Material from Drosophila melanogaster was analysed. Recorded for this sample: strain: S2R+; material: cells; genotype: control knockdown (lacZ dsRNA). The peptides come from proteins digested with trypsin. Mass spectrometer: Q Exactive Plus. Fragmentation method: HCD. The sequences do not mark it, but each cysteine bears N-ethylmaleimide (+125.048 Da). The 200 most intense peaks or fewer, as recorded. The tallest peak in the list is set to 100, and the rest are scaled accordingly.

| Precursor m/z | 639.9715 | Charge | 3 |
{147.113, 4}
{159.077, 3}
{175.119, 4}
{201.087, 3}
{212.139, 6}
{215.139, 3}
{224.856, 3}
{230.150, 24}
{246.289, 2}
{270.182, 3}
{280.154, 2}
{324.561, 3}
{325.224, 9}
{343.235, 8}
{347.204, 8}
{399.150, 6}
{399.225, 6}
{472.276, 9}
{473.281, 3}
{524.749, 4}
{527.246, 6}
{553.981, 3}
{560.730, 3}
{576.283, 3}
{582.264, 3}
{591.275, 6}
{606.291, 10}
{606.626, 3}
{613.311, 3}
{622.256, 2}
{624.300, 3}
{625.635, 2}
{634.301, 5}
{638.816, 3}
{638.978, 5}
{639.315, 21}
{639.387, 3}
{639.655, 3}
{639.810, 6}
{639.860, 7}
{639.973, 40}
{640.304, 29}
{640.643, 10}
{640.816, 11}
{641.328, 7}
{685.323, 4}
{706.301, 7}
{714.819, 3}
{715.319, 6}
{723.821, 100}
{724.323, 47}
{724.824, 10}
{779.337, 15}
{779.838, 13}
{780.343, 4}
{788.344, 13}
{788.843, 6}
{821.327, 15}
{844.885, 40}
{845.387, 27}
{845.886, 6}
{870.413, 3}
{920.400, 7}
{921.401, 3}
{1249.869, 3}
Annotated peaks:
| m/z | ion |
|---|---|
| 175.119 | y1 |
| 212.139 | b2-H2O |
| 230.150 | b2 |
| 325.224 | b3-H2O |
| 343.235 | b3 |
| 347.204 | y3 |
| 399.150 | internal-PGED |
| 472.276 | b4 |
| 473.281 | b4 isotope |
| 524.749 | y9^2 |
| 527.246 | internal-PGEDK |
| 582.264 | y10^2 |
| 591.275 | y5 |
| 606.291 | y16^3 |
| 606.626 | y16^3 isotope |
| 634.301 | parent-NH3^3 |
| 639.973 | parent^3 |
| 640.304 | parent^3 isotope |
| 640.643 | parent^3 2nd isotope |
| 706.301 | y6 |
| 714.819 | y13-H2O^2 |
| 715.319 | y13-H2O^2 isotope |
| 723.821 | y13^2 |
| 724.323 | y13^2 isotope |
| 724.824 | y13^2 2nd isotope |
| 779.337 | y14-H2O^2 |
| 779.838 | y14-H2O^2 isotope |
| 780.343 | y14-H2O^2 2nd isotope |
| 788.344 | y14^2 |
| 788.843 | y14^2 isotope |
| 821.327 | y7 |
| 844.885 | y15^2 |
| 845.387 | y15^2 isotope |
| 845.886 | y15^2 2nd isotope |
| 920.400 | y8 |
| 921.401 | y8 isotope |
Candidate: TKLEPGEDKVDDEDATR
Confidence in the match: secure
Modified residues: none
Precursor mass error: -1.9 ppm
Intensity explained: 80%
Cleavages seen: 12 of 16
Order not fixed by the main ion series: P5-E7, E13-D14, A15-T16